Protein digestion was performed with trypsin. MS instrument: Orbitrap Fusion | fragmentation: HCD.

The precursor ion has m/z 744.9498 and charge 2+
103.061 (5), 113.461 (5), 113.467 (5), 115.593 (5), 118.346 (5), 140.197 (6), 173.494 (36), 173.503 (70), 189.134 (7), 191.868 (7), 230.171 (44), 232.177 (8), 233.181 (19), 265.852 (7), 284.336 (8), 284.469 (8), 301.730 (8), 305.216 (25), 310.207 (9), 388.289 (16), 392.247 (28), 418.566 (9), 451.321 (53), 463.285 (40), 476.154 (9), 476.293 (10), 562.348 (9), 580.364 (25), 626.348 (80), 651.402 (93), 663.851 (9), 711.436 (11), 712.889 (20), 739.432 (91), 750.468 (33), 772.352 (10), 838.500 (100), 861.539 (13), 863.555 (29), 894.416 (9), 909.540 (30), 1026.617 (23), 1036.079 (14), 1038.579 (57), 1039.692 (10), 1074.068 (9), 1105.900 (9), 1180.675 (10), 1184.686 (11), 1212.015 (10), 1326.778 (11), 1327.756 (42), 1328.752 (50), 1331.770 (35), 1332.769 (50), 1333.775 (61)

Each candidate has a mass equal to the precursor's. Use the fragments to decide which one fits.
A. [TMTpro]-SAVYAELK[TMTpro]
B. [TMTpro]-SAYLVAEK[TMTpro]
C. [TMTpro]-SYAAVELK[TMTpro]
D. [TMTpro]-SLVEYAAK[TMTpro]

Pick B, [TMTpro]-SAYLVAEK[TMTpro]. Ion matches (b and y): 6 for A, 13 for B, 5 for C and 3 for D.

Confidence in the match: 99%
Fragment matches: 838.500 [b5] | 651.402 [y3] | 739.432 [b4] | 626.348 [b3] | 1038.579 [b7] | 451.321 [y1] | 463.285 [b2] | 750.468 [y4] | 909.540 [b6] | 863.555 [y5] | 392.247 [b1] | 580.364 [y2] | 305.216 [cleaved tag] | 1026.617 [y6] | 711.436 [a4] | 562.348 [y2-H2O]